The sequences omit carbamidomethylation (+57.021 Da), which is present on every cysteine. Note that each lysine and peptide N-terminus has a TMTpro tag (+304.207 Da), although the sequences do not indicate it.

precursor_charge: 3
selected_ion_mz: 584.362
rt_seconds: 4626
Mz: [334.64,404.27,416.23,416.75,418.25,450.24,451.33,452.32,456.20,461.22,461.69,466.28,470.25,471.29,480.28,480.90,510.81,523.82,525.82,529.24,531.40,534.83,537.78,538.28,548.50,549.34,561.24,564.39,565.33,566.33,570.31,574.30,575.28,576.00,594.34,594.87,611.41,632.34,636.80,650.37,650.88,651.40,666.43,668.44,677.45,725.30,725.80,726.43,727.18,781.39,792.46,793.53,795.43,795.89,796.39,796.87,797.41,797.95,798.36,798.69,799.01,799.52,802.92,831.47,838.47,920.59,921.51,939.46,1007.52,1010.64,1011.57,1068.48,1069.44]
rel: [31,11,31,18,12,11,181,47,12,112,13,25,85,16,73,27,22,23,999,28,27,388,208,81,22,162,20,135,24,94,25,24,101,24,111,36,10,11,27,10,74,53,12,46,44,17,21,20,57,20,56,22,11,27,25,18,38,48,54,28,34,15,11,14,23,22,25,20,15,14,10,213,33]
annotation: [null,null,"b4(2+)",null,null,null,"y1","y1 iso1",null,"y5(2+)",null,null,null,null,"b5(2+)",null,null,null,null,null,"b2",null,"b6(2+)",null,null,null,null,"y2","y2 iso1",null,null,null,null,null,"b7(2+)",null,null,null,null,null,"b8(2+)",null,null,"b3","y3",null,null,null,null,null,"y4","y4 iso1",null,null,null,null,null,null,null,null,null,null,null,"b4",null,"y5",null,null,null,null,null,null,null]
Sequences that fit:
* LLHYQDLIK [99%]
Molecular formula: C70[13C]14H137N15[15N]4O20; Monoisotopic mass: 1750.0638 Da; Precursor neutral mass: 1750.064 Da; Residues the ladder does not order: L1-L2

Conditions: The sample originates from Streptomyces formicae. Conditions of this sample: material: whole-cell biomass; medium: SFM agar; time: 5 days growth. Proteins were digested with trypsin. Precursors were fragmented using CID; instrument: Orbitrap Eclipse. Low-resolution MS/MS; allow 0.5 m/z on fragment masses.